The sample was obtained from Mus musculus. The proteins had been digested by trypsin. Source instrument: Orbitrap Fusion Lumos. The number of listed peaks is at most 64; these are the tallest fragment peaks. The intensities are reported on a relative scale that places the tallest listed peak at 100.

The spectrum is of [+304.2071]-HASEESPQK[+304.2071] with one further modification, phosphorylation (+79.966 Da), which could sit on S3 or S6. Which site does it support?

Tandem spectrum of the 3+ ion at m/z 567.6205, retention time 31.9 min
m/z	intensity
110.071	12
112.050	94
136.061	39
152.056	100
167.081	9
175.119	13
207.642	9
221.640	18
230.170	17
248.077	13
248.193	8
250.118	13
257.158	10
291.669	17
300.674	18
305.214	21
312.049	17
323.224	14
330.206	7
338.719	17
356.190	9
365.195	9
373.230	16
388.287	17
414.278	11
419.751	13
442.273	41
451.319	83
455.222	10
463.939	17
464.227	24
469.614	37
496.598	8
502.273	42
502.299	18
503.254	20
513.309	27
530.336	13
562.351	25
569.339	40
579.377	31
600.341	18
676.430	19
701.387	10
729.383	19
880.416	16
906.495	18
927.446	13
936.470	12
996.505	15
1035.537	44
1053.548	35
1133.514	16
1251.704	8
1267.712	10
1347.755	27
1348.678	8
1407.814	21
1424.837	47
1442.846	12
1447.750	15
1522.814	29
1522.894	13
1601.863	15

For b3²⁺ at 300.674, b3 at 600.341 and b4 at 729.383, S6 gives a match and placement on S3 gives none. S6 carries the modification: [+304.2071]-HASEES[+79.9663]PQK[+304.2071].

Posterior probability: 0.99
Ion assignments:
m/z 451.319: y1
m/z 502.273: y6-H3PO4²⁺
m/z 442.273: b1
m/z 579.377: y2
m/z 513.309: b2
m/z 562.351: y2-NH3
m/z 464.227: b6-H3PO4²⁺
m/z 305.214: tag ion
m/z 676.430: y3
m/z 729.383: b4
m/z 300.674: b3²⁺
m/z 600.341: b3
m/z 221.640: b1²⁺
m/z 338.719: y3²⁺
m/z 291.669: b3-H2O²⁺
m/z 373.230: y4-H3PO4²⁺
m/z 927.446: b6-H3PO4
m/z 110.071: Imm-H
m/z 414.278: a1
m/z 257.158: b2²⁺
m/z 701.387: a4
m/z 365.195: b4²⁺
m/z 356.190: b4-H2O²⁺
m/z 330.206: y3-NH3²⁺